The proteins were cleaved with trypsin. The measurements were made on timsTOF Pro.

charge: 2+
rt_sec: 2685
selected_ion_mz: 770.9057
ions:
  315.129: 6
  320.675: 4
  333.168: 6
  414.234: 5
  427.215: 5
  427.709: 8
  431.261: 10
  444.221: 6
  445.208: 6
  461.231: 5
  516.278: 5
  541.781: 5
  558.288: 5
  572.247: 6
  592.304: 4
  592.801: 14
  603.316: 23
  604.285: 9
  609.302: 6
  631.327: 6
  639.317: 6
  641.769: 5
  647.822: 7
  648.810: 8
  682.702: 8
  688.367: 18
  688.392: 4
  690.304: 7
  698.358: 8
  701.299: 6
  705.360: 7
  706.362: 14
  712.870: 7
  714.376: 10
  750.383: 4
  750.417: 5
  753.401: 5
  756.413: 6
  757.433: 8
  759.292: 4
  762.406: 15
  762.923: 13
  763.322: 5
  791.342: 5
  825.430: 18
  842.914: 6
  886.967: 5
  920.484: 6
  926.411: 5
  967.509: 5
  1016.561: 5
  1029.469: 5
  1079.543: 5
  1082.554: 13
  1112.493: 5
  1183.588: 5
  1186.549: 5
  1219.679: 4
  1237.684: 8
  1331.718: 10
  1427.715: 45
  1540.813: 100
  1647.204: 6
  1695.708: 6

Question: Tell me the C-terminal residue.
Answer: That is lysine (K).

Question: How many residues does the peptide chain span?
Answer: It has 15 residues.

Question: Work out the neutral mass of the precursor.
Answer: It comes to 1539.797 Da, via (m/z − 1.00728) × 2.

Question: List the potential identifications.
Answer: LPFTGSIHGGLQEGK, 99%

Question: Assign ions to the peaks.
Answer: 315.129 internal-QEG; 461.231 y(4); 516.278 b(5); 541.781 y(11) 2+; 592.304 y(12) 2+; 603.316 b(6); 688.367 y(7); 705.360 y(14)-H2O 2+; 714.376 y(14) 2+; 762.406 prec-NH3 2+; 825.430 y(8); 920.484 y(9)-H2O; 967.509 b(10); 1082.554 y(11); 1183.588 y(12); 1427.715 y(14); 1540.813 prec

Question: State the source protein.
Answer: Galectin (A0A673XKS9, Salmo trutta), residues 14 to 28 (not unique: other genes encoding it, 2).

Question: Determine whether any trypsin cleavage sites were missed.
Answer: None.